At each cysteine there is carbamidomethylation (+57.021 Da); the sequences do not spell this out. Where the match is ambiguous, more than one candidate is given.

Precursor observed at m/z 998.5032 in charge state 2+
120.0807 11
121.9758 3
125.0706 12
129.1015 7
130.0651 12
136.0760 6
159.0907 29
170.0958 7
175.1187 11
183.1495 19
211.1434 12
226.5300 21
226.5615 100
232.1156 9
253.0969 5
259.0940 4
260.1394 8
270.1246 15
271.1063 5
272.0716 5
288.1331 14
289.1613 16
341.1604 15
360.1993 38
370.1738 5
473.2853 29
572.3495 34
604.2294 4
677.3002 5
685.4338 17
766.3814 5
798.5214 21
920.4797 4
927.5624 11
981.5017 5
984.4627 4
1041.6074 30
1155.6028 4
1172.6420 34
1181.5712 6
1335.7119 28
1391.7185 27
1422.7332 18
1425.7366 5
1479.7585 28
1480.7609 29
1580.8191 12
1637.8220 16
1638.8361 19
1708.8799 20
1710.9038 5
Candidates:
- WTAGTGSYMNELIVIAGGR	0.99
Monoisotopic mass: 1994.9884 Da
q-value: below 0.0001
Protein match: ABC-type Fe3+-hydroxamate transport system, periplasmic component (Ferpe_0795, H9UBL8)
Location: 194-212
Marked peaks: y4 360.1993; y11 1172.6420; y6 572.3495; y10 1041.6074; y5 473.2853; imm W 159.0907; y14 13C 1480.7609; y14 1479.7585; y12 1335.7119; y8 798.5214; y17 1708.8799; y16 13C 1638.8361; y13 1422.7332; y7 685.4338; y16 1637.8220; y3 289.1613; b2-18 270.1246; b3-18 341.1604; b2 288.1331; y15 1580.8191; y1 175.1187; y9 927.5624; a2 260.1394; imm Y 136.0760; y11-17 1155.6028

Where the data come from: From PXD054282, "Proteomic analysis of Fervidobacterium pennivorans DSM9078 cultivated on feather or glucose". Source organism: Fervidobacterium pennivorans DSM 9078. Recorded for this sample: strain: DSM 9078; genome: CP003260. Enzyme used for proteolysis: trypsin. The measurements were made on Orbitrap Exploris 480.